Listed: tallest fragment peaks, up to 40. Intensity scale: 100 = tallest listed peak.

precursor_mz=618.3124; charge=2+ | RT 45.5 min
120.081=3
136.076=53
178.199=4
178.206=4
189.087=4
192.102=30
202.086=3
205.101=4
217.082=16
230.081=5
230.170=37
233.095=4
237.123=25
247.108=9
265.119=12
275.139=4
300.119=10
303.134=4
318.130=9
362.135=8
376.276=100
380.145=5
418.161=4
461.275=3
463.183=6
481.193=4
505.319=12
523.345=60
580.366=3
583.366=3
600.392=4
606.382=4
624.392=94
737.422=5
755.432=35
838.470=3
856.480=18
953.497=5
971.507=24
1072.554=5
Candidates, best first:
1. YTDTMTFK[TMT6plex]	confident, 99%
Mods: a TMT 6/10/11-plex tag on K8
Elemental formula: C53[13C]4H87N10[15N]O17S
Calculated monoisotopic mass: 1234.6107 Da
Precursor mass error: -0.3 ppm
Matched intensity: 87%
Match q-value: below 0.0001
Precursor neutral mass: 1234.610 Da
Order taken from the database: none
Annotated peaks:
120.081 imm F
136.076 imm Y
189.087 TD-CO internal
205.101 TM-CO internal
217.082 TD internal
230.170 cleaved tag
233.095 TM internal
237.123 a2
247.108 b2-H2O
265.119 b2
300.119 TDT-H2O internal
318.130 TDT internal
362.135 b3-H2O
376.276 y1
380.145 b3
463.183 b4-H2O
481.193 b4
523.345 y2
606.382 y3-H2O
624.392 y3
737.422 y4-H2O
755.432 y4
838.470 y5-H2O
856.480 y5
953.497 y6-H2O
971.507 y6
1072.554 y7

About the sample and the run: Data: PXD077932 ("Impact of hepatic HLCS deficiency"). The sample was prepared from Mus musculus. Conditions of this sample: run type: fraction series; material: liver; genotype: Hlcs floxed; time: 24 h fasted; tmt mix: eGFP-injected control and iCre-injected Hlcs liver knockout; fraction: 16. The proteins underwent trypsin digestion. MS/MS on Orbitrap Fusion Lumos, fragmentation by HCD.